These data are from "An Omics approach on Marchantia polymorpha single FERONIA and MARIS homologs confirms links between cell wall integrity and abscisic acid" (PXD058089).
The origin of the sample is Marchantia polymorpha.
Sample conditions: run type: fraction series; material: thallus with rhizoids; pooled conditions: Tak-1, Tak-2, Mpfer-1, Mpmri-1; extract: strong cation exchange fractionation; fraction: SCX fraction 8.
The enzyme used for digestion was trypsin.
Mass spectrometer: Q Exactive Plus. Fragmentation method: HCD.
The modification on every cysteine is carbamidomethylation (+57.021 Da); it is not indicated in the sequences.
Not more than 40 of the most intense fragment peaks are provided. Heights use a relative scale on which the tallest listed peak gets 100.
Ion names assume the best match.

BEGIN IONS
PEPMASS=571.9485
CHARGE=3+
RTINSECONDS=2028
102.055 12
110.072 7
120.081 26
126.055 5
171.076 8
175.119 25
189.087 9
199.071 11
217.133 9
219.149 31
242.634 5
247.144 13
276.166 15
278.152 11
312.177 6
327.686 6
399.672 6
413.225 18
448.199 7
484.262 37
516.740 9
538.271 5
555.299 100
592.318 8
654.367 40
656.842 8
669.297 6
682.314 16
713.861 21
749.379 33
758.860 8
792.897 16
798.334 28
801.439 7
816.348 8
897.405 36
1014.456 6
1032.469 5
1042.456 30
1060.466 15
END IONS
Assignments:
102.055 a1
110.072 imm H
120.081 imm F
175.119 y1
189.087 a2
199.071 b2-18
219.149 internal-FV-28
242.634 y4(2+)
247.144 internal-FV
278.152 y5(2+)
312.177 y2
327.686 y6(2+)
399.672 b7-18(2+)
413.225 y3
448.199 b8-18(2+)
484.262 y4
538.271 y5-17
555.299 y5
592.318 y10(2+)
654.367 y6
656.842 y11(2+)
669.297 b6-18
713.861 y12(2+)
749.379 y13(2+)
792.897 y14(2+)
798.334 b7-18
801.439 y7
816.348 b7
1032.469 a9
1042.456 b9-18
1060.466 b9
Potential peptides:
1. ESANEREPFVAATHR | very strong
Calculated monoisotopic mass: 1712.8230 Da; Observed mass: 1712.824 Da